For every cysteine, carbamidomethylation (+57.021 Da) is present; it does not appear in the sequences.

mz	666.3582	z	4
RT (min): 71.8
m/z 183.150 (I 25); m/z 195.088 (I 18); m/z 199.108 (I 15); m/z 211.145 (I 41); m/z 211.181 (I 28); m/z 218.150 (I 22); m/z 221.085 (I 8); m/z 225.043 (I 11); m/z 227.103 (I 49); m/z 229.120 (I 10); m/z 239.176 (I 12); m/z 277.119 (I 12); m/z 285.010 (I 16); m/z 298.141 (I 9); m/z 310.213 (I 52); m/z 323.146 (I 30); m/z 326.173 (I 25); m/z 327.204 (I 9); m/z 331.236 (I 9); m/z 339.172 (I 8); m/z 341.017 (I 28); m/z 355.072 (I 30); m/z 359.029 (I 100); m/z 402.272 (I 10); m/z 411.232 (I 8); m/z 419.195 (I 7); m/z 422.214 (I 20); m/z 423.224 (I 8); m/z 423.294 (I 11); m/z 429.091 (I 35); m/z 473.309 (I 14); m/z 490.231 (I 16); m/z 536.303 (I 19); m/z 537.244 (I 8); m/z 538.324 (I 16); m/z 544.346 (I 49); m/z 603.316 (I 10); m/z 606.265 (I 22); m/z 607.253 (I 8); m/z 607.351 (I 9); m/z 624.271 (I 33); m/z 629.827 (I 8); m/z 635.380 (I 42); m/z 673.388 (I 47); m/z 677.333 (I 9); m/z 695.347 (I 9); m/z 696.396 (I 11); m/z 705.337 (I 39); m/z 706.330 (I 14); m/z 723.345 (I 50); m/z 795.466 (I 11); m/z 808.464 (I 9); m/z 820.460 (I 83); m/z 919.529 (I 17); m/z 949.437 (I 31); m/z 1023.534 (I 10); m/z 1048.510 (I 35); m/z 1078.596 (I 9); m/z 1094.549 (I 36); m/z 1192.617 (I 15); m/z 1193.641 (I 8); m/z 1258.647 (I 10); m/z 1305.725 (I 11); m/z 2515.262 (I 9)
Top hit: GHQVN[Deamidated]SVPEVPLVIDSAVFEAAAIAK (near certain)
Modifications: deamidation on N5 | Chemical formula: C120H192N30O38 | Monoisotopic mass: 2661.4014 Da | Neutral mass: 2661.404 Da | Residues whose order the peaks leave open: G1-H2, P8-E9, P11-L12, V13-I14, D15-A17, A25-K26
Identified fragments: {"183.15": "int PL-CO", "195.09": "b2", "199.11": "int PE-CO", "211.15": "int PL", "218.15": "y2", "227.10": "int PE", "229.12": "int EV", "277.12": "int FE", "310.21": "int VPL", "323.15": "b3", "326.17": "int VPE", "327.20": "int AAAI", "331.24": "y3", "402.27": "y4", "419.20": "int FEAA", "422.21": "b4", "423.22": "int PEVP", "473.31": "y5", "537.24": "b5", "538.32": "int PLVID", "544.35": "y6", "606.27": "b6-H2O", "607.25": "b6-NH3", "624.27": "b6", "629.83": "b12++", "635.38": "int PEVPLV", "673.39": "y7", "695.35": "a7", "705.34": "b7-H2O", "723.35": "b7", "820.46": "y8", "919.53": "y9", "949.44": "b9", "1048.51": "b10", "1192.62": "y12", "1258.65": "b12"}

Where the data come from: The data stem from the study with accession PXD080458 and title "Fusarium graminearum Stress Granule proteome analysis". The origin of the sample is Fusarium graminearum. Stress granule-enriched fraction separated by SDS-PAGE; bands excised and trypsin digested; EASY-nLC-1000 with PepMap C18, 90 min gradient; Q Exactive, positive mode, data-dependent top-10 HCD. Sample conditions: extract: stress granule-enriched fraction. Enzymatic digestion was performed using trypsin. Instrument of acquisition: Q Exactive.